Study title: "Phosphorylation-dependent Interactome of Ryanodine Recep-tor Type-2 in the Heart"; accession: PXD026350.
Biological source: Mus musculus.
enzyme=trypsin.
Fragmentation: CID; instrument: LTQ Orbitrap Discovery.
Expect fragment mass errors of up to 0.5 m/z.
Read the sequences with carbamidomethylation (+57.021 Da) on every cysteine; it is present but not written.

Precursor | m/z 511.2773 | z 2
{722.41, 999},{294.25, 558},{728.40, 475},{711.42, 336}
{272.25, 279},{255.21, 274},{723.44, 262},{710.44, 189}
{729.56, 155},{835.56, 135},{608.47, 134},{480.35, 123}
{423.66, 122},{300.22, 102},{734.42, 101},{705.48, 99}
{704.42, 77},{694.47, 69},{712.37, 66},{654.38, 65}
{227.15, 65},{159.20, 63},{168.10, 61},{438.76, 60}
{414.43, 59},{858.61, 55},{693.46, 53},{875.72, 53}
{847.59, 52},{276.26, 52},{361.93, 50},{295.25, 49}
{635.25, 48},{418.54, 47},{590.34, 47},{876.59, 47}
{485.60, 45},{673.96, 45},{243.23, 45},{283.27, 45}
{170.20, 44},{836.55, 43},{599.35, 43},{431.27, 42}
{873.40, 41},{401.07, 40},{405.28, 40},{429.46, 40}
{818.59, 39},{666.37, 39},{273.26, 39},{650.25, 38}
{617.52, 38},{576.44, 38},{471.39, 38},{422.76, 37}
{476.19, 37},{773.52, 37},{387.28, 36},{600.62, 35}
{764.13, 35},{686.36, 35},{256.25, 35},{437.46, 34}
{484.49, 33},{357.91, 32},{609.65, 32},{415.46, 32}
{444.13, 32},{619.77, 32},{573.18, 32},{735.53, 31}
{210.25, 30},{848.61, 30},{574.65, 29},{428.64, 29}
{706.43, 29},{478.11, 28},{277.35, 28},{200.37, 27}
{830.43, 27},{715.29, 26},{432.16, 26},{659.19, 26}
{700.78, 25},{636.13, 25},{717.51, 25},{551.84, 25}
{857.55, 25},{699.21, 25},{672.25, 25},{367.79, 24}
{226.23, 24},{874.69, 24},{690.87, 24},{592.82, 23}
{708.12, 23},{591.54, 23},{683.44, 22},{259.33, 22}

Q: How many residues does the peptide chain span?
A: It has 8 residues.

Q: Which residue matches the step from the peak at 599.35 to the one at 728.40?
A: The step is 129.05; glutamate (E) has residue mass 129.04 and matches it.

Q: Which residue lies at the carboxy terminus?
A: That is lysine (K).

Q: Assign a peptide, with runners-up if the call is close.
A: {"WLNGKEFK": "99%"}

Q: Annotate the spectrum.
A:
294.25 y2
608.47 y5
722.41 y6
835.56 y7
300.22 b2
471.39 b4
599.35 b5
728.40 b6
405.28 y3-H2O
704.42 y6-H2O
705.48 y6-NH3
710.44 b6-H2O
711.42 b6-NH3
272.25 a2
609.65 y5 isotope
706.43 y6-NH3 isotope
712.37 b6-NH3 isotope
723.44 y6 isotope
729.56 b6 isotope
836.55 y7 isotope

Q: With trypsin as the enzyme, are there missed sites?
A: 1 (after K5).

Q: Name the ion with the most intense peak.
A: The m/z 722.41 peak is y6, meaning the last 6 residues (NGKEFK), charge 1+.

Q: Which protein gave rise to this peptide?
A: Ig gamma-1 chain C region, membrane-bound form (Ighg1, P01869), residues 190 to 197; it is shared, with other genes numbering 4.